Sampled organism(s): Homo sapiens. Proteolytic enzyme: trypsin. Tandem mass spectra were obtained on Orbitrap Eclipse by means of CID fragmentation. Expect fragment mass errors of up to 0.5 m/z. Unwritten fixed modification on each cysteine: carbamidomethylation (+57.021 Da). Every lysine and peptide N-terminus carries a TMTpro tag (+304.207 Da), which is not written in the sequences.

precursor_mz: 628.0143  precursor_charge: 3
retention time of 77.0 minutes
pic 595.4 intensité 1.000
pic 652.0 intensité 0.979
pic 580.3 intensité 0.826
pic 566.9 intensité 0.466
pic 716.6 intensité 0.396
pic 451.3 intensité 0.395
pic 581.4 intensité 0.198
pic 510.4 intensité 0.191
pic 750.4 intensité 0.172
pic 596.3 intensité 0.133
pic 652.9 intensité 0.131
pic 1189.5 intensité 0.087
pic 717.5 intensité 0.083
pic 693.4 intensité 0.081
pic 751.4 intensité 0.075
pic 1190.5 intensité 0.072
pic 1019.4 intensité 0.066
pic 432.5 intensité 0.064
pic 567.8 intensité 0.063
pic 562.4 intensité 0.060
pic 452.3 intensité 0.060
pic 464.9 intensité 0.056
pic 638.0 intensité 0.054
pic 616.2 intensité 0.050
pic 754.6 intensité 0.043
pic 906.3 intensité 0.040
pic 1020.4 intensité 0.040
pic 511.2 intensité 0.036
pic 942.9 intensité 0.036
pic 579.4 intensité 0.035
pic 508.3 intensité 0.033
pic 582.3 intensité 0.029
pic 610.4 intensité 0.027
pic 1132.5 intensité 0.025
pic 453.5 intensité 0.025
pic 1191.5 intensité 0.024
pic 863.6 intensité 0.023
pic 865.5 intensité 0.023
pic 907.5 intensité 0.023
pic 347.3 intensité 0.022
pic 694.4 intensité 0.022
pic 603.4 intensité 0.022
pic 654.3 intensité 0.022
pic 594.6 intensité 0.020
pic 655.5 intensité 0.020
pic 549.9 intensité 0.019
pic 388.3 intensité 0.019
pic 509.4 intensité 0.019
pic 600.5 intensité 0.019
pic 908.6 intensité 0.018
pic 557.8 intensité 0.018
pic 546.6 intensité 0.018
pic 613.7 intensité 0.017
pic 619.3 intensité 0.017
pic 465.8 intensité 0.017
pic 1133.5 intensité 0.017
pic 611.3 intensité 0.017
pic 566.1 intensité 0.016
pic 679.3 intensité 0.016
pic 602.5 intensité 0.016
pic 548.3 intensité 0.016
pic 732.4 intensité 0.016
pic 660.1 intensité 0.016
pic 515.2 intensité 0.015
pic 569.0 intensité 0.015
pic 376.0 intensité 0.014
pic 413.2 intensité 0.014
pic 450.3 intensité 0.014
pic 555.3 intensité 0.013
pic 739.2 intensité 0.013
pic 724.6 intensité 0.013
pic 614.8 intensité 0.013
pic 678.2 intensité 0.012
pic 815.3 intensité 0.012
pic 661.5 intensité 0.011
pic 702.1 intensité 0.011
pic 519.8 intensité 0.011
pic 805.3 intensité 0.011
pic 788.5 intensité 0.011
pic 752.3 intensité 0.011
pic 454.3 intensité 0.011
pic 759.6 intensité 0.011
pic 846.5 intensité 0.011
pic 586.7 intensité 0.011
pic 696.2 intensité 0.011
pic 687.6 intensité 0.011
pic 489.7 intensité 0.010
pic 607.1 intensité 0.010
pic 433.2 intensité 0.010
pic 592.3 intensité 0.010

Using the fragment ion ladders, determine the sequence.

The precursor, m/z 628.0143 with charge state 3+, has neutral mass 1881.021 Da.

y ions read from the C-terminal end; the starting point is water plus a proton (19.018):
y1 451.3: +432.3 = K(+304.21)
y2 580.3: +129.0 = E
y3 693.4: +113.1 = L/I
y4 750.4: +57.0 = G
y5 863.6: +113.2 = L/I
Going from the last y ion to the whole peptide (MH+): 1018.4 = a gap, not read here

From a start of one proton (1.007), the b ions read from the N-terminal end:
b? 906.3: +905.3 = a gap, not read here
b? 1019.4: +113.1 = L/I
b? 1132.5: +113.1 = L/I
b? 1189.5: +57.0 = G
Remaining mass between the last b ion and MH+ - H2O: 674.5 = a gap, not read here

Partial sequence: [gap 905.3]LLGLEK. L stands for leucine or isoleucine, which have the same mass.

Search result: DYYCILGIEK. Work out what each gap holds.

- (tmtpro)-DYYC(cam): calculated 905.391, observed 905.3
Whole peptide: calculated 1881.020 Da, measured 1881.021.

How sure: 99%
Peak annotations: 451.3 = y1, 580.3 = y2, 693.4 = y3, 347.3 = y3 2+, 750.4 = y4, 863.6 = y5, 432.5 = y5 2+, 906.3 = b4, 1019.4 = b5, 510.4 = b5 2+, 1132.5 = b6, 566.9 = b6 2+, 1189.5 = b7, 595.4 = b7 2+, 652.0 = b8 2+, 716.6 = b9 2+, 562.4 = y2-H2O, 452.3 = y1 13C, 581.4 = y2 13C, 694.4 = y3 13C, 751.4 = y4 13C, 907.5 = b4 13C, 1020.4 = b5 13C, 1133.5 = b6 13C, 1190.5 = b7 13C